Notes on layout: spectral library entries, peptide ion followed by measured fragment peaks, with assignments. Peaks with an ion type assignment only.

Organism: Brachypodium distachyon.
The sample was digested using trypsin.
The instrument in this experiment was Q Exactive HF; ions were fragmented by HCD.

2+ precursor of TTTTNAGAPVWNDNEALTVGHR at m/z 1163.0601
- 110.072/6.4 Imm-H
- 175.120/24.3 y1
- 185.092/8.2 b2-H2O
- 203.103/5.9 b2
- 286.141/6.0 b3-H2O
- 312.178/6.8 y2
- 369.200/36.9 y3
- 387.189/7.5 b4-H2O
- 388.185/6.4 internal TTNA
- 468.263/14.5 y4
- 501.235/4.3 b5-H2O
- 569.317/24.7 y5
- 572.274/7.1 b6-H2O
- 573.261/6.7 b6-NH3
- 590.283/6.8 b6
- 612.274/10.4 internal PVWND
- 630.277/9.0 b7-NH3
- 647.292/6.2 b7
- 700.331/11.8 b8-H2O
- 701.319/12.8 b8-NH3
- 718.342/7.0 b8
- 753.437/11.3 y7
- 804.400/10.7 y14(2+)
- 882.488/5.7 y8
- 996.517/18.6 y9
- 1111.544/17.1 y10
- 1154.543/11.7 prec-NH3(2+)
- 1225.606/19.0 y11
- 1411.669/29.5 y12
- 1590.776/9.0 y14-NH3
- 1607.795/100.0 y14
- 1678.826/9.3 y15
- 1735.859/17.6 y16
How sure: highly likely, 90%

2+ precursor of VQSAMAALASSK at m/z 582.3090
- 129.102/100.0 y1-H2O
- 130.087/14.3 y1-NH3
- 147.113/15.6 y1
- 200.140/7.1 a2
- 211.108/20.9 b2-NH3
- 228.134/33.5 b2
- 297.158/4.9 b3-H2O
- 315.167/3.9 b3
- 321.179/4.2 y3
- 392.213/7.7 y4
- 523.765/7.5 y11-H2O(2+)
- 573.800/3.7 prec-NH3(2+)
- 576.333/5.9 y6
- 647.372/10.1 y7
- 778.418/7.3 y8
- 849.444/9.9 y9
- 919.464/4.7 y10-NH3
- 936.480/35.5 y10
How sure: almost certain, 99%

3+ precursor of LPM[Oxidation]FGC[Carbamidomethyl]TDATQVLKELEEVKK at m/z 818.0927
- 120.081/9.0 Imm-F
- 129.102/100.0 y1-H2O
- 130.086/13.9 y1-NH3
- 147.113/24.2 y1
- 183.149/28.3 a2
- 211.144/21.6 b2
- 257.197/4.2 y2-H2O
- 275.208/27.6 y2
- 294.182/4.7 b3-CH4SO
- 372.176/4.0 internal ELE
- 374.275/14.9 y3
- 392.164/7.2 internal PM[Oxidation]F
- 477.256/4.4 a4
- 501.795/3.9 y8(2+)
- 505.244/5.7 b4
- 632.357/6.9 y5
- 745.449/10.9 y6
- 748.040/3.8 y19(3+)
- 757.939/5.4 y13(2+)
- 780.393/44.3 y20(3+)
- 796.754/14.3 prec-CH4SO(3+)
- 815.463/4.0 y14(2+)
- 856.469/3.8 y7-H2O
- 865.976/7.2 y15(2+)
- 874.497/23.3 y7
- 938.362/6.0 b8
- 945.990/6.9 y16(2+)
- 974.512/25.1 y17(2+)
- 1002.585/20.5 y8
- 1009.413/4.9 b9
- 1039.034/4.4 y18-H2O(2+)
- 1048.045/25.6 y18(2+)
- 1089.552/9.3 y19-CH4SO(2+)
- 1090.052/14.3 y19-CH4SO(2+) 13C
- 1115.676/19.4 y9
- 1121.565/8.8 y19(2+)
- 1170.073/3.8 y20(2+)
- 1214.724/7.2 y10
- 1238.519/5.9 b11
- 1337.586/6.9 b12
- 1450.661/3.9 b13
How sure: almost certain, 99%

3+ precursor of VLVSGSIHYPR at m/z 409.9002
- 110.072/36.1 Imm-H
- 112.087/6.3 Imm-R-NH3
- 127.050/3.4 internal SG-H2O
- 136.076/21.9 Imm-Y
- 145.061/5.1 internal SG
- 158.092/5.6 y1-NH3
- 159.113/17.8 internal VS-CO
- 169.097/8.5 internal VS-H2O
- 173.128/4.0 internal SI-CO
- 175.119/41.7 y1
- 183.114/4.2 internal SI-H2O
- 185.165/100.0 a2
- 187.108/13.9 internal VS
- 201.123/7.0 internal SI
- 213.160/32.7 b2
- 226.119/7.9 internal VSG-H2O
- 232.093/4.0 internal SGS
- 244.130/3.4 internal VSG
- 251.150/3.5 internal IH
- 255.144/6.5 y2-NH3
- 272.171/44.7 y2
- 273.134/4.6 internal HY-CO
- 286.650/34.5 y4(2+)
- 301.130/7.6 internal HY
- 386.708/5.4 y6(2+)
- 415.219/8.6 y7(2+)
- 418.209/3.2 y3-NH3
- 435.235/51.1 y3
- 449.732/4.0 y8-H2O(2+)
- 458.735/28.5 y8(2+)
- 508.272/11.9 y9(2+)
- 572.294/74.9 y4
- 685.380/7.8 y5
- 772.405/5.3 y6
- 829.431/16.2 y7
- 898.446/3.0 y8-H2O
- 916.463/32.4 y8
How sure: almost certain, 99%